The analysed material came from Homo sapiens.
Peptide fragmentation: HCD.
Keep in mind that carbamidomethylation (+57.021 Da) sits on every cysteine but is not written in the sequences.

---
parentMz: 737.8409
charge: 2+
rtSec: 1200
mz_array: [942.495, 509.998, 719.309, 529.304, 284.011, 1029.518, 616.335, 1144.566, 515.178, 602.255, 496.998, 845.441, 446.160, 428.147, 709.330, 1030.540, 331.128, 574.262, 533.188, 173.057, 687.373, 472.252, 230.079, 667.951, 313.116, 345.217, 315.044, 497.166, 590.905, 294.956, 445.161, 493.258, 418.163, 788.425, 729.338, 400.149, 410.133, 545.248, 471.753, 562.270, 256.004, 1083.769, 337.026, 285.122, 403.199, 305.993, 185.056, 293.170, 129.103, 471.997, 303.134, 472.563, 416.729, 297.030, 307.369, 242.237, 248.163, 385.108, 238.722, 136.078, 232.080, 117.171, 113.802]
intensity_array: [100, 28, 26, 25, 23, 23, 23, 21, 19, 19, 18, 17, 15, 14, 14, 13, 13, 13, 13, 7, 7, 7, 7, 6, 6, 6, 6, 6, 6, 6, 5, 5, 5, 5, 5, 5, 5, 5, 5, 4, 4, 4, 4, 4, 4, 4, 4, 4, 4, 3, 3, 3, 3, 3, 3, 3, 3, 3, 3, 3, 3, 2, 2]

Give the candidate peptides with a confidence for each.
DGGTDSPGTASPSPTK, firm

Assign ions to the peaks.
y10 = 942.495 | y5 = 529.304 | y11 = 1029.518 | y6 = 616.335 | y12 = 1144.566 | b6-H2O = 515.178 | y9 = 845.441 | b5 = 446.160 | b5-H2O = 428.147 | b4 = 331.128 | b6 = 533.188 | b2 = 173.057 | y7 = 687.373 | b3 = 230.079 | b4-H2O = 313.116 | y3 = 345.217 | a5 = 418.163 | y8 = 788.425 | p-NH3 2+ = 729.338 | y10 2+ = 471.753 | y1-H2O = 129.103 | a4 = 303.134 | y2 = 248.163

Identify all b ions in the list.
b2, b3, b4, b5 and b6.

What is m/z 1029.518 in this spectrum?
The peak at m/z 1029.518 comes from y11, that is, the last 11 residues (SPGTASPSPTK), charge 1+.

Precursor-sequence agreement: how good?
Calculation gives m/z 737.8364, hence an error of +6.0 ppm.

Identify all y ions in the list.
y2, y3, y5, y6, y7, y8, y9, y10, y11 and y12.